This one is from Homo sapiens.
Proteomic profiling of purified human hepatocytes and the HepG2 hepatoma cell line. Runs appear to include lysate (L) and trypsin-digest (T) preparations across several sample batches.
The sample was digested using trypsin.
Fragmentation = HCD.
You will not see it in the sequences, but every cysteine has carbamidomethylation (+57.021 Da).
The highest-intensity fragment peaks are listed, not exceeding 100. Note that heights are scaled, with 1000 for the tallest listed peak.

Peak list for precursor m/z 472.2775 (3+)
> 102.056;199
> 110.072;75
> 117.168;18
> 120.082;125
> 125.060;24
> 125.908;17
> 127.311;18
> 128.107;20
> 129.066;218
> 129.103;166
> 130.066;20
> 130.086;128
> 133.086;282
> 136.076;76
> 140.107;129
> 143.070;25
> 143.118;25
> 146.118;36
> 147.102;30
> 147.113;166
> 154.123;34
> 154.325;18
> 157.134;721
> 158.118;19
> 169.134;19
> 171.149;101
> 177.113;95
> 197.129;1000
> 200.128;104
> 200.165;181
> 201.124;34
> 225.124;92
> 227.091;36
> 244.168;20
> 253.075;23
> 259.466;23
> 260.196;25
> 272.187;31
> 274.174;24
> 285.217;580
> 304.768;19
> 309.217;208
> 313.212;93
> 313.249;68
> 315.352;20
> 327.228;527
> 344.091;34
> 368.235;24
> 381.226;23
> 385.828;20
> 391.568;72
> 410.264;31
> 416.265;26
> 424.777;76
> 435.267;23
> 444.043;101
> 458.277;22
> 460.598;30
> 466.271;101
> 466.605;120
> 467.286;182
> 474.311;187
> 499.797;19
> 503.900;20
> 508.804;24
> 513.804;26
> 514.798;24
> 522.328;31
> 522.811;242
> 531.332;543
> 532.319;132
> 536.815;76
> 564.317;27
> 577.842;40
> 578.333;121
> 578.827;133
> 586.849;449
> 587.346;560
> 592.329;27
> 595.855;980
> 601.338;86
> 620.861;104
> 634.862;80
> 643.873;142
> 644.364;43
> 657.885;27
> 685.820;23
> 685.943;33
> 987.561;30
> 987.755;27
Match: [-17.0265]-QIENVLRRYIK
Match confidence: very strong
PTMs: cyclisation to pyroglutamate on the N-terminus
Formula: C64H107N19O17
Monoisotopic mass: 1413.8092 Da
Mass error: +1.0 ppm
Intensity explained: 52%
Bonds covered: 8 of 10
Protein match: Eukaryotic translation initiation factor 2 subunit 2 (EIF2S2, P20042)
Observed mass: 1413.811 Da
What each peak is:
y1+	147.11
y2+	260.20
y5++	368.24
y6++	424.78
y7++	474.31
y8++	531.33
y9++	595.86
y10+++	435.27
b2+	225.12
b10++	634.86
y1-H2O+	129.10
y1-NH3+	130.09
y6-NH3++	416.27
y9-H2O++	586.85
y9-NH3++	587.35
a2+	197.13
precursor-H2O+++	466.27
precursor-NH3+++	466.61
RR-CO internal	285.22
RR internal	313.21
immonium E	102.06
immonium Y	136.08